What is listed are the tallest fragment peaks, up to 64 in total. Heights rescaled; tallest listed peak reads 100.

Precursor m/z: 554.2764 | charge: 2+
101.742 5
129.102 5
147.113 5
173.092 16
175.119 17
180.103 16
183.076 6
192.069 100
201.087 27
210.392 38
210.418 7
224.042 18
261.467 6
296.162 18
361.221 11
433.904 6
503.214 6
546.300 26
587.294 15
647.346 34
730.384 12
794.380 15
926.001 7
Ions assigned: 175.119 is y1 | 361.221 is y3 | 546.300 is y5 | 647.346 is y6 | 794.380 is y7 | 201.087 is b2 | 730.384 is y7-CH4SO | 183.076 is b2-H2O | 296.162 is b3-H2O | 173.092 is a2
Rank 1: EAIM(+15.99)TGQSVR
Conf.: almost certain
PTMs: oxidation on M4
Molecular formula: C44H78N14O17S
Error: -0.7 ppm
Matched intensity: 44%
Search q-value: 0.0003
Protein match: Aspartate ammonia-lyase (ansB, P26899)
Location: 430-439
Stretches of unproven order: E1-A2, G6-Q7, S8-V9

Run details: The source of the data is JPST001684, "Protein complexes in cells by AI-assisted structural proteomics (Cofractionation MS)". The sample was taken from Bacillus subtilis subsp. subtilis str. 168. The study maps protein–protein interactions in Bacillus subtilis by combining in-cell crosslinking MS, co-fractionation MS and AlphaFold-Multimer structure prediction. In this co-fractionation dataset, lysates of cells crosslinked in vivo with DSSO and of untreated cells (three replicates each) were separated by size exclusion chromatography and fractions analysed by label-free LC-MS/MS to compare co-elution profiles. Experimental condition: strain: 168. Proteins were subjected to digestion with trypsin. The measurements were made on Q Exactive.